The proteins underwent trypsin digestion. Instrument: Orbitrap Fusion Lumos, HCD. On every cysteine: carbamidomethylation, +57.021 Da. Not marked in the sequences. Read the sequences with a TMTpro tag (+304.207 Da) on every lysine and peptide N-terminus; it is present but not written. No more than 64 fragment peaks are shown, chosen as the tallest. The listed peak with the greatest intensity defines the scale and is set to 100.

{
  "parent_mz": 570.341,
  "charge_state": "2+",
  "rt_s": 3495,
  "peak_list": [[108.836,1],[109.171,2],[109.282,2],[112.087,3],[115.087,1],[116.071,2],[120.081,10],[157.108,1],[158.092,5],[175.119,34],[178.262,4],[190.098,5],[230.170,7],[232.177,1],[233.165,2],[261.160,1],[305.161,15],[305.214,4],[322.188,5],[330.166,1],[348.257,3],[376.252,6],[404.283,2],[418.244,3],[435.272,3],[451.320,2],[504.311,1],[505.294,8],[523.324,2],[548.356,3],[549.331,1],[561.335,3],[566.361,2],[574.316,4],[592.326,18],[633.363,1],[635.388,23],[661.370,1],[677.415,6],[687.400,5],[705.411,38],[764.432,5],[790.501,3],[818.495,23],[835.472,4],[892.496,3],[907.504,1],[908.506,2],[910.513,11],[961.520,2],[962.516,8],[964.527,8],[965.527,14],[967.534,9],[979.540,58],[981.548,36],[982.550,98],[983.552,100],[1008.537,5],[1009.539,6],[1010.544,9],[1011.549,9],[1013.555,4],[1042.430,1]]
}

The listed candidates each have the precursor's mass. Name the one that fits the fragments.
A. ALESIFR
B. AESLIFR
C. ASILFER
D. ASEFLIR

The answer is AESLIFR, option B.

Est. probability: 0.99
Fragment matches: y1+ 175.119, y2+ 322.188, y3+ 435.272, y4+ 548.356, y5+ 635.388, y6+ 764.432, b1+ 376.252, b2+ 505.294, b3+ 592.326, b4+ 705.411, b5+ 818.495, y1-H2O+ 157.108, y1-NH3+ 158.092, y2-NH3+ 305.161, y3-NH3+ 418.244, b3-H2O+ 574.316, b4-H2O+ 687.400, a1+ 348.257, a4+ 677.415, a5+ 790.501, parent-H2O++ 561.335, ESL internal 330.166, Imm-R-NH3 112.087, Imm-F 120.081, intact tag 305.214